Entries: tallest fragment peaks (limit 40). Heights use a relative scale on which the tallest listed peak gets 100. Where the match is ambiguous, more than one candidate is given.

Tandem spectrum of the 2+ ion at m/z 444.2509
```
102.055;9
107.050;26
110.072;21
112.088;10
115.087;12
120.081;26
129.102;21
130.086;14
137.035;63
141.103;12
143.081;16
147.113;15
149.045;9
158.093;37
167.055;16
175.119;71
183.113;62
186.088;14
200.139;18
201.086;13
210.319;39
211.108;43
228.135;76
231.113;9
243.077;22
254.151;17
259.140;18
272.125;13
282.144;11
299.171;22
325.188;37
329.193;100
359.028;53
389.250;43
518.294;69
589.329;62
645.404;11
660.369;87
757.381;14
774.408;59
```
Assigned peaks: y(1)+ 175.119 | y(3)+ 389.250 | y(4)+ 518.294 | y(5)+ 589.329 | y(6)+ 660.369 | y(7)+ 774.408 | b(2)+ 228.135 | b(3)+ 299.171 | y(1)-NH3+ 158.093 | y(2)-NH3+ 259.140 | y(7)-NH3+ 757.381 | b(2)-NH3+ 211.108 | b(3)-NH3+ 282.144 | a(2)+ 200.139 | AA-CO internal 115.087 | AA internal 143.081 | NA internal 186.088 | AE internal 201.086 | AAE internal 272.125 | imm(E) 102.055 | imm(R-NH3) 112.088
Possible peptides: {"LNAAELTR": "almost certain, 99%"}
Chemical formula: C37H66N12O13 | Monoisotopic mass: 886.4872 Da | Matched intensity: 56% | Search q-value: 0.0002 | Observed mass: 886.487 Da | Order taken from the database: L6-T7

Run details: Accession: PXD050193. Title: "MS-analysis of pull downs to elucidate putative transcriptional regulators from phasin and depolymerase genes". The sample material stems from Cupriavidus necator H16. Sample conditions: strain: Re2058/pCB113 (derived from H16); material: promoter pull-down eluate from crude protein extract; medium: mineral salts medium with canola oil and urea; treatment: promoter DNA pull-down. Proteins were cut into peptides with trypsin. Spectra from Q Exactive HF. Fragment peaks have been charge-reduced to 1+ wherever their charge could be determined.